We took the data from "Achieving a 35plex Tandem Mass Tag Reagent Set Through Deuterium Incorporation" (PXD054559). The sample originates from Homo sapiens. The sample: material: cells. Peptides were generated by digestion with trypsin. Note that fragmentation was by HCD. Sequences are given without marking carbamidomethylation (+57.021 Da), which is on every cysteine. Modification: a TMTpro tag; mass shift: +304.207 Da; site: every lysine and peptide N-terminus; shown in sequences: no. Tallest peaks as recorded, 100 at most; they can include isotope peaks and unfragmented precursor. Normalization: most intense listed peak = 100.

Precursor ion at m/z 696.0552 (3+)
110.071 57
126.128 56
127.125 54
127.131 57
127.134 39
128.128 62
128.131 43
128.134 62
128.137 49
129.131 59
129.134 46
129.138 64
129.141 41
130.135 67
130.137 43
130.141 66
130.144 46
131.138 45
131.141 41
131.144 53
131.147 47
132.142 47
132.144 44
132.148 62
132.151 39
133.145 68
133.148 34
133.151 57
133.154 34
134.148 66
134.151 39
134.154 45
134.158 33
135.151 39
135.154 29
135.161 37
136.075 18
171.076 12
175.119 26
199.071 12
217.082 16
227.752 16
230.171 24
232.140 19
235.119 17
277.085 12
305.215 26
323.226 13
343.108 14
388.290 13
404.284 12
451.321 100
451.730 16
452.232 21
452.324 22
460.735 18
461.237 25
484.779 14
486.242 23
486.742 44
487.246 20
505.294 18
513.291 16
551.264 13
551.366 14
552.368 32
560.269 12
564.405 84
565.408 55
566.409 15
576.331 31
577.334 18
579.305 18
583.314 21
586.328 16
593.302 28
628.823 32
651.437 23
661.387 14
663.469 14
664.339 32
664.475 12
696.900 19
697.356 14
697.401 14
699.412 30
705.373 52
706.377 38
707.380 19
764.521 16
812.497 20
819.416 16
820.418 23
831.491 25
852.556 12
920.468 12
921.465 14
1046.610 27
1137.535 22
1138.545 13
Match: AEAENTSEVSTVLK
Match probability: 99%
Close rivals: none close
Calculated monoisotopic mass: 2085.1451 Da
Error: -0.6 ppm
Cleavages seen: 9 of 13
Source protein: Serine/threonine-protein kinase N1 (PKN1, Q16512)
Organism: Homo sapiens
Measured neutral mass: 2085.144 Da
Residues the ladder does not order: A1-E2, S7-S10
Ions assigned:
tag reporter 126.128
tag reporter 127.125
tag reporter 127.131
tag reporter 127.134
tag reporter 128.128
tag reporter 128.131
tag reporter 128.134
tag reporter 128.137
tag reporter 129.131
tag reporter 129.134
tag reporter 129.138
tag reporter 129.141
tag reporter 130.135
tag reporter 130.137
tag reporter 130.141
tag reporter 130.144
tag reporter 131.138
tag reporter 131.141
tag reporter 131.144
tag reporter 131.147
tag reporter 132.142
tag reporter 132.144
tag reporter 132.148
tag reporter 132.151
tag reporter 133.145
tag reporter 133.148
tag reporter 133.151
tag reporter 133.154
tag reporter 134.148
tag reporter 134.151
tag reporter 134.154
tag reporter 134.158
tag reporter 135.151
tag reporter 135.154
tag reporter 135.161
whole tag 305.215
y1 451.321
y1 iso1 452.324
b2 505.294
y2 564.405
y2 iso1 565.408
y2 iso2 566.409
b3 576.331
b3 iso1 577.334
y3 663.469
y3 iso1 664.475
b4 705.373
b4 iso1 706.377
b4 iso2 707.380
y4 764.521
b5 819.416
b6 920.468
b6 iso1 921.465